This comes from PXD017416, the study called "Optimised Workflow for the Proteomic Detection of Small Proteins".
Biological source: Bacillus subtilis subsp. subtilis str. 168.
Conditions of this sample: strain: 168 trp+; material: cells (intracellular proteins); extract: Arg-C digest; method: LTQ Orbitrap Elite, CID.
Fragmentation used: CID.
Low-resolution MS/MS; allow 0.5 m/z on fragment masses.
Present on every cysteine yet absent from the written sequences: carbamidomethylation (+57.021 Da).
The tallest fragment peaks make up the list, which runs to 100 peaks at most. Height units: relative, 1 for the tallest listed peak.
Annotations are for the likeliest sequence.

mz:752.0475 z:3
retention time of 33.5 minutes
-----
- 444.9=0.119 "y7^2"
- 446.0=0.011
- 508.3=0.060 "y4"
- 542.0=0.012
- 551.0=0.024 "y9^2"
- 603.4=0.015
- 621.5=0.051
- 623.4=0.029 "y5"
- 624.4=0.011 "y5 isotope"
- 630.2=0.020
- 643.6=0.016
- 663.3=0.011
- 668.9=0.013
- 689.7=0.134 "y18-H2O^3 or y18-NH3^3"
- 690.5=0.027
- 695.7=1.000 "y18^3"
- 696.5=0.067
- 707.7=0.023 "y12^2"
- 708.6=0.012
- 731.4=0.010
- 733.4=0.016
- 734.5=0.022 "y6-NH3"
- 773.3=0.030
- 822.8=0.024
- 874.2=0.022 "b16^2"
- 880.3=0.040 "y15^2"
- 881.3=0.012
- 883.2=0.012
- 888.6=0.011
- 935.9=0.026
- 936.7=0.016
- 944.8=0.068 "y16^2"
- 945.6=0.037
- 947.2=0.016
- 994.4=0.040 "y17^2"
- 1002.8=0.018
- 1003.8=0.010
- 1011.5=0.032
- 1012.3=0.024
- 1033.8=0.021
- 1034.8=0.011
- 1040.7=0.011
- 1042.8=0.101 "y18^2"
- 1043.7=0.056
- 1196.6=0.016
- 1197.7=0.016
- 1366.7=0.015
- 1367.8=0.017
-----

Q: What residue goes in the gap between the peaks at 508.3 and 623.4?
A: Measured gap 115.1 versus residue mass 115.0: a match to aspartate (D).

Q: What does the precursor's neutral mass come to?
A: Neutral mass = 3 × (m/z − 1.00728) = 2253.121 Da.

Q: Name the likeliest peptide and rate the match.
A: GLPVEDVMKNAPDHKDGYIR 99%

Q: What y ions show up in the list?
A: y4, y5, y7, y9, y12, y15, y16, y17 and y18.

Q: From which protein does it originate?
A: Glutamyl-tRNA(Gln) amidotransferase subunit C (gatC, O06492), residues 71 to 90.

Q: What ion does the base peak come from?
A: m/z 695.7 represents y18^3, namely the last 18 residues (PVEDVMKNAPDHKDGYIR), charge 3+.